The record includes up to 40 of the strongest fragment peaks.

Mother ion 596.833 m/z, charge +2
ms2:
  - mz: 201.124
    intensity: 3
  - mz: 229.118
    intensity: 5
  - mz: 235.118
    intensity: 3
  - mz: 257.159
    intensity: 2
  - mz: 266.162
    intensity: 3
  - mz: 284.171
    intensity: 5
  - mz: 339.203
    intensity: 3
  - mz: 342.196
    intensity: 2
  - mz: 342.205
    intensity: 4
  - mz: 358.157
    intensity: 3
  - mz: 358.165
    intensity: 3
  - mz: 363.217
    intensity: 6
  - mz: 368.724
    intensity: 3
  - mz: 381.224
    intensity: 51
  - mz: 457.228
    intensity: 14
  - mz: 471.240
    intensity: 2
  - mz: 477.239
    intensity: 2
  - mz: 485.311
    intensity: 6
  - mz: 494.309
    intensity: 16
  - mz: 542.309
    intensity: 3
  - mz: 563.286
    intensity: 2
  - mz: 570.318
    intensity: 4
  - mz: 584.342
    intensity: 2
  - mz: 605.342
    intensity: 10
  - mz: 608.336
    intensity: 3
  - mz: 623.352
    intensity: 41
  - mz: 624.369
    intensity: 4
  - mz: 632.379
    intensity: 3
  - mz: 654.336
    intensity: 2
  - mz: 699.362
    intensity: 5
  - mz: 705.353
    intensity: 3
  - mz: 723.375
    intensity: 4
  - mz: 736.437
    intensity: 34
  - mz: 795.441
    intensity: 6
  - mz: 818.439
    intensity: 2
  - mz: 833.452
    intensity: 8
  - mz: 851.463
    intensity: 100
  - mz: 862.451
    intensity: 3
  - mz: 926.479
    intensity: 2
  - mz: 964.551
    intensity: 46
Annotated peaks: 201.124 is a2 | 229.118 is b2 | 235.118 is internal-PH | 266.162 is y2-H2O | 284.171 is y2 | 342.205 is b3 | 363.217 is y3-H2O | 368.724 is y6++ | 381.224 is y3 | 457.228 is b4 | 494.309 is y4 | 570.318 is b5 | 605.342 is y5-H2O | 623.352 is y5 | 699.362 is b6 | 736.437 is y6 | 833.452 is y7-H2O | 851.463 is y7 | 964.551 is y8
Peptide candidates:
1) DLLN(+0.98)IELPHK [confident]
Molecular formula: C54H89N13O17
Theoretical neutral mass: 1191.6499 Da
Bonds covered: 7 of 9
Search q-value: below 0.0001
Observed mass: 1191.651 Da

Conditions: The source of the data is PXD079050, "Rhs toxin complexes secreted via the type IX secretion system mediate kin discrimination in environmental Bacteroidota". Organism: Chryseobacterium nematophagum. The sample: material: culture supernatant (secreted proteins); genotype: wild type; time: overnight culture; extract: TCA precipitation. Cleavage enzyme: trypsin. Instrument of acquisition: timsTOF HT.